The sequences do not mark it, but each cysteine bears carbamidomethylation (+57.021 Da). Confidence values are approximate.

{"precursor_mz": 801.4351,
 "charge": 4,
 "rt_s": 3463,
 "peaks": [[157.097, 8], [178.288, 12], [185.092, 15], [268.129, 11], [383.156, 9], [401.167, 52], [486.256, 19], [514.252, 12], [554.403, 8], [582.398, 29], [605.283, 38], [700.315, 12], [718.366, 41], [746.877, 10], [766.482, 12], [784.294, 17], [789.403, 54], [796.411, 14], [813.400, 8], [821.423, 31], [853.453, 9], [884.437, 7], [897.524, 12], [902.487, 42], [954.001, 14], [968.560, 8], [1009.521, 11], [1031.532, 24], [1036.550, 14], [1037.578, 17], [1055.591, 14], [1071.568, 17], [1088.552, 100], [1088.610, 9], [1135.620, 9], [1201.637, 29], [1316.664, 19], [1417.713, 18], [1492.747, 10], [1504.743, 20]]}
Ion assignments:
m/z 821.423: y7
m/z 1036.550: y9
m/z 1135.620: y10
m/z 1492.747: y13
m/z 746.877: y13++
m/z 796.411: y14++
m/z 954.001: y17++
m/z 582.398: b5
m/z 766.482: b7
m/z 897.524: b8
m/z 968.560: b9
m/z 1055.591: b10
m/z 1009.521: y18-NH3++
m/z 1037.578: b10-H2O
m/z 554.403: a5
Candidates:
1. KLNLIPSMASIQTTLVNNEVSKPLFDMAK (strong)
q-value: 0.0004 | Protein: Protein YdgA (ydgA, P77804) | Residues: 108-136 | Organism: Escherichia coli | Neutral mass: 3201.711 Da | Stretches of unproven order: K1-I5, P6-S7, I11-Q12, T13-L15, N17-E19, S21-K22, P23-K29

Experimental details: The specimen is from Escherichia coli. Protease: trypsin. Recorded on Orbitrap Fusion Lumos.